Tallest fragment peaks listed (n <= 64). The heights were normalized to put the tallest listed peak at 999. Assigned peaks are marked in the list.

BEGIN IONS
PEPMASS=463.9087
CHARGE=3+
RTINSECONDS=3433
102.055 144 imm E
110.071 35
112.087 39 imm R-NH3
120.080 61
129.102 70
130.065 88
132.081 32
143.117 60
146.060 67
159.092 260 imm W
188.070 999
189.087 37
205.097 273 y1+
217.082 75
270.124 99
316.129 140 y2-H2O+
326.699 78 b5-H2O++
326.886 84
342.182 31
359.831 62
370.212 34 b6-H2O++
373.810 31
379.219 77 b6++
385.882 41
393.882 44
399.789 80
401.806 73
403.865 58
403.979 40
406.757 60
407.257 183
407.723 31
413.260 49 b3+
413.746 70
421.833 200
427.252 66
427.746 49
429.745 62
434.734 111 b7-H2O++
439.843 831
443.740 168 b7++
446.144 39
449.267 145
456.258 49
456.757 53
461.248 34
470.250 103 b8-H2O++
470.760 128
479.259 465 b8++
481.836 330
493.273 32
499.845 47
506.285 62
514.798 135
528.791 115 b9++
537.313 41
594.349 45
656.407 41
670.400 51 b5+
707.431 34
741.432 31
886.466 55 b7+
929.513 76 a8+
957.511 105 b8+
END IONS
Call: RQKKESEAVEW [0.99]
Modified residues: none
Chemical formula: C60H96N18O20
Calculated monoisotopic mass: 1388.7048 Da
Mass error: -0.4 ppm
Intensity explained: 32%
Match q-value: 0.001
Protein: Moesin (MSN, P26038)
Taxon: Homo sapiens
Precursor neutral mass: 1388.704 Da
Order not shown by the fragments: R1-K3, K4-E5

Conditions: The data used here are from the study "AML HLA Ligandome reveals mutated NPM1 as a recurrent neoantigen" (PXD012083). The specimen is from Homo sapiens. Experimental condition: material: peripheral blood mononuclear cells; clinical group: acute myeloid leukemia; extract: HLA-bound peptides (immunoprecipitation). Digestion enzyme: none used. Fragmented by HCD.